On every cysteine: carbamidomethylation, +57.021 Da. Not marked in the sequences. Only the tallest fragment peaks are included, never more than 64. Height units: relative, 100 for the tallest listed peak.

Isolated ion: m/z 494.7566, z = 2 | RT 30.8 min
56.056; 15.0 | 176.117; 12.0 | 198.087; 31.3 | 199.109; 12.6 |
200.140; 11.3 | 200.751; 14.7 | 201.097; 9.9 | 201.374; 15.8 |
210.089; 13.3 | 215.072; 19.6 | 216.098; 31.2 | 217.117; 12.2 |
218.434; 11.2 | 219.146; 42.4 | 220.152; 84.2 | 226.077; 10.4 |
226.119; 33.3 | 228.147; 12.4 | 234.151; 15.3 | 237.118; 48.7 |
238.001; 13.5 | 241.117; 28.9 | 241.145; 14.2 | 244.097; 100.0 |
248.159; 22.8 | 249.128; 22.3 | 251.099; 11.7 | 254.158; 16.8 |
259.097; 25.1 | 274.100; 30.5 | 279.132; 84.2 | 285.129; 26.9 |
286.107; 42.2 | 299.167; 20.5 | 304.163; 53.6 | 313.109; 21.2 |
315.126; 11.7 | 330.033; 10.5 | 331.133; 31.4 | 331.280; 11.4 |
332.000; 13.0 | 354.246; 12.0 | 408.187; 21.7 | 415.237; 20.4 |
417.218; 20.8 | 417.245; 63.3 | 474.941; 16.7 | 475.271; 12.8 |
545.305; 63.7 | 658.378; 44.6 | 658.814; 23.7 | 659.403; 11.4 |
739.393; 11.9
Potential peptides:
- GDASLQLER, 98%
Modified residues: none; Matched intensity: 27%; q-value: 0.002; Species: Anser cygnoides; Precursor neutral mass: 987.499 Da; Order taken from the database: G1-A3, E8-R9
Labelled peaks: 216.098 (a3), 244.097 (b3), 304.163 (y2), 313.109 (b4-H2O), 417.245 (y3), 545.305 (y4), 658.378 (y5)

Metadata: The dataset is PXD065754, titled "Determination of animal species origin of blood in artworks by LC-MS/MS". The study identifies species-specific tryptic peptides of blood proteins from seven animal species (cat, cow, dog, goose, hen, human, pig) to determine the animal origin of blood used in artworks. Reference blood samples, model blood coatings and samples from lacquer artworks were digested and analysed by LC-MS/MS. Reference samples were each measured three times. Cleavage enzyme: trypsin. Instrument | timsTOF HT.